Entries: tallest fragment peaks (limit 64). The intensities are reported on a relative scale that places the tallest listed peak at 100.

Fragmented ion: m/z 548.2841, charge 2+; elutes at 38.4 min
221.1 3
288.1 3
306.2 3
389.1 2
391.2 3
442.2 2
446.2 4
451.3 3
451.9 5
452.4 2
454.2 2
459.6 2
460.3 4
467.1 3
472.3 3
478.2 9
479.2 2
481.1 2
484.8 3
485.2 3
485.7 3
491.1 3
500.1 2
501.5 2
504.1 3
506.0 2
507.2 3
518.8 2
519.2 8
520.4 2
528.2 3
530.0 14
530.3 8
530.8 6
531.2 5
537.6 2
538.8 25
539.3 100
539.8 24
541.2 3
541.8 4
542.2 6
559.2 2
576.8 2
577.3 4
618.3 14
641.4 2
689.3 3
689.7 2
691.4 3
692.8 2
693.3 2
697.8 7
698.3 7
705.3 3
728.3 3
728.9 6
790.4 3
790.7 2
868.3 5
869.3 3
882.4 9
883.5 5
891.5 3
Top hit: GFTTAVQCLR (0.99)
Elemental formula: C47H78N14O14S; Monoisotopic mass: 1094.5543 Da; Share of listed intensity explained: 42%; From protein: 1-acyl-sn-glycerol-3-phosphate acyltransferase gamma (Agpat3, Q9D517); Organism: Mus musculus; Precursor neutral mass: 1094.554 Da
Peaks accounted for:
| m/z | ion |
|---|---|
| 306.2 | b3 |
| 389.1 | b4-H2O |
| 391.2 | y3 |
| 460.3 | b5-H2O |
| 478.2 | b5 |
| 479.2 | b5 iso1 |
| 519.2 | y4 |
| 539.3 | parent-H2O^2+ |
| 559.2 | b6-H2O |
| 577.3 | b6 |
| 618.3 | y5 |
| 689.3 | y6 |
| 705.3 | b7 |
| 891.5 | y8 |

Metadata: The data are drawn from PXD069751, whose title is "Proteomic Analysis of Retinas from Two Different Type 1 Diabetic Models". Derived from Mus musculus. Recorded for this sample: material: retina. Proteins were subjected to digestion with trypsin. Note that the data were acquired on Orbitrap Eclipse with CID fragmentation. Low-resolution MS/MS; allow 0.5 m/z on fragment masses.